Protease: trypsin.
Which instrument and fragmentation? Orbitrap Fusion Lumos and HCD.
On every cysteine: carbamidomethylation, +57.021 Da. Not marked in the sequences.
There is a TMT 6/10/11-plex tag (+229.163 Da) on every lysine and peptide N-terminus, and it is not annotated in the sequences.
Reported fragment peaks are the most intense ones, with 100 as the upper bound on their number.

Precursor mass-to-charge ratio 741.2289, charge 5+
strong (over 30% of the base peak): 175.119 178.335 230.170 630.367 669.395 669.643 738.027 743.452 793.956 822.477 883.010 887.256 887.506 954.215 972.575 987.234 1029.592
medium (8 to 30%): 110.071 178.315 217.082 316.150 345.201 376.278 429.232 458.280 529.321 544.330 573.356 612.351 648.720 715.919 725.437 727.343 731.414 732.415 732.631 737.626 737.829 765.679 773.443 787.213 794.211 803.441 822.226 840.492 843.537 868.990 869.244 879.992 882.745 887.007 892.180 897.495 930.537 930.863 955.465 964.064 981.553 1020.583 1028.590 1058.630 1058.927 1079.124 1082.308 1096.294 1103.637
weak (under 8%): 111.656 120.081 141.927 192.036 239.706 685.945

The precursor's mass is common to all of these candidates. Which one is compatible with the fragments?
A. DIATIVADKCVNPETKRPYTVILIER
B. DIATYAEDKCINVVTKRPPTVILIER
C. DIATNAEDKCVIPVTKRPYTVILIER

A. Ion matches (b and y): 23 for A, 9 for B and 11 for C.

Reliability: almost certain, 99%
Peak assignments:
175.119	y1
230.170	cleaved tag
345.201	b1
458.280	b2
529.321	b3
544.330	internal ADK
573.356	y12^3
612.351	b4-H2O
630.367	b4
648.720	y14^3
725.437	b5-H2O
731.414	internal KCVN
737.626	prec-H2O^5
737.829	prec-NH3^5
738.027	prec-NH3^5 13C
743.452	b5
773.443	b10^2
843.537	y7
879.992	b12^2
892.180	y18^3
930.537	y19^3
954.215	y20^3
964.064	y14-NH3^2
972.575	y14^2
987.234	y21^3
1020.583	b21^3
1028.590	b8
1029.592	y15^2
1058.630	y23^3
1079.124	y16^2
1082.308	y24^3
1103.637	y9